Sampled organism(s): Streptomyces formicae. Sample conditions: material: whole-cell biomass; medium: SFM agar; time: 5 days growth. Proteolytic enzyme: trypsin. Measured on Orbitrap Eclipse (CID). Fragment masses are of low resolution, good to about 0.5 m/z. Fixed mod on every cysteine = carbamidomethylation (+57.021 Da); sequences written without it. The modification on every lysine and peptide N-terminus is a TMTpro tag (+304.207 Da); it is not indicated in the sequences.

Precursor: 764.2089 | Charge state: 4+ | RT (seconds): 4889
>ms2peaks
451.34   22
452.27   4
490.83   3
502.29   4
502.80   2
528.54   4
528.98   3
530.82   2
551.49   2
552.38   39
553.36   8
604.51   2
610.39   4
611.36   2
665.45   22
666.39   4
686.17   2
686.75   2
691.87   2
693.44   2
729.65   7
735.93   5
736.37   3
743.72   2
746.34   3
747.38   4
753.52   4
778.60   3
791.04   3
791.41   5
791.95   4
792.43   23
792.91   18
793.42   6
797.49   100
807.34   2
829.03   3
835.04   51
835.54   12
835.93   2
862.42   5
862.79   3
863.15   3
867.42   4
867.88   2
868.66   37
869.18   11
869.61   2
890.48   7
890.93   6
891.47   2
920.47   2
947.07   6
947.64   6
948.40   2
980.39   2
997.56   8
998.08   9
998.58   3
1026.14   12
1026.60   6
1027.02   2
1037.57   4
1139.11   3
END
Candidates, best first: {"YNADVLGGGKPVLTGPQIITK": "99%"}
Formula: C121[13C]21H236N28[15N]6O38
Matched intensity: 29%
Source protein: Inositol transport system sugar-binding protein (KY5_6626, A0A291QJK5)
Residues the ladder does not order: Y1-V5, L6-K10, P11-T14, P16-Q17
Annotated peaks: 451.34 is y1+, 452.27 is y1+ iso1, 552.38 is y2+, 553.36 is y2+ iso1, 665.45 is y3+, 666.39 is y3+ iso1, 735.93 is y11++, 778.60 is y4+, 792.43 is b10++, 867.42 is b5+, 997.56 is b14++, 1026.14 is b15++